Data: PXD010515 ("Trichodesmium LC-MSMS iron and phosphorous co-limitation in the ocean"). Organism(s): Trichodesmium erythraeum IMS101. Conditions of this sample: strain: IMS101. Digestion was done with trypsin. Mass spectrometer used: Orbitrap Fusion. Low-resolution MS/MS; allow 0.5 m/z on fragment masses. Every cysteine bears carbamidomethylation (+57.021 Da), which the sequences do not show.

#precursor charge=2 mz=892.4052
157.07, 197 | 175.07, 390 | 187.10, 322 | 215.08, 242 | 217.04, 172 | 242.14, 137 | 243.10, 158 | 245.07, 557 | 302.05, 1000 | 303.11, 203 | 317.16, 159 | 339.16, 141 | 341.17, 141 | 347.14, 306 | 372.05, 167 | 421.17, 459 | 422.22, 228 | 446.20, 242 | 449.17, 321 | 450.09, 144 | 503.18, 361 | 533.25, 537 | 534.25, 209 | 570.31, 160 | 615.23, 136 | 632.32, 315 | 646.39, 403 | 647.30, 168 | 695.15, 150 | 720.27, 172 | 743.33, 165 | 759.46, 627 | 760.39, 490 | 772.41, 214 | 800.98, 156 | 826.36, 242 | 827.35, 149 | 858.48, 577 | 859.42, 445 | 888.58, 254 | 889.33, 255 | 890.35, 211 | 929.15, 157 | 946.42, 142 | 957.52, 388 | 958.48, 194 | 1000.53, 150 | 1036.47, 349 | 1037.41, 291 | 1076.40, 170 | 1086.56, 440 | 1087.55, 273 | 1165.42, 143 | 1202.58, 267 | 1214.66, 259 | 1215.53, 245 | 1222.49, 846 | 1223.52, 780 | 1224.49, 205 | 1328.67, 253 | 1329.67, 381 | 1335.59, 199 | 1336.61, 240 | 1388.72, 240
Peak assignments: 317.16 = y3; 446.20 = y4; 503.18 = y5; 632.32 = y6; 760.39 = y7; 889.33 = y8; 1036.47 = y9; 1165.42 = y10; 1222.49 = y11; 1335.59 = y12; 245.07 = b2; 302.05 = b3; 449.17 = b4; 242.14 = y2-H2O; 243.10 = y2-NH3; 615.23 = y6-NH3; 743.33 = y7-NH3; 217.04 = a2; 421.17 = a4; 720.27 = a7; 1037.41 = y9 13C; 1223.52 = y11 13C
Peptide: DEGFIGEFEQEGEGIK
Conf.: 99%
Lower-ranked matches: -
Modified residues: none; Precursor error: +0.6 ppm; Share of listed intensity explained: 41%; Bond coverage: 12 of 15; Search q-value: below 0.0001; Source protein: Small ribosomal subunit protein uS8 (rpsH, Q110C0); Protein positions: 42-57; Organism: Trichodesmium erythraeum; Measured neutral mass: 1782.796 Da; Stretches of unproven order: D1-E2, G14-K16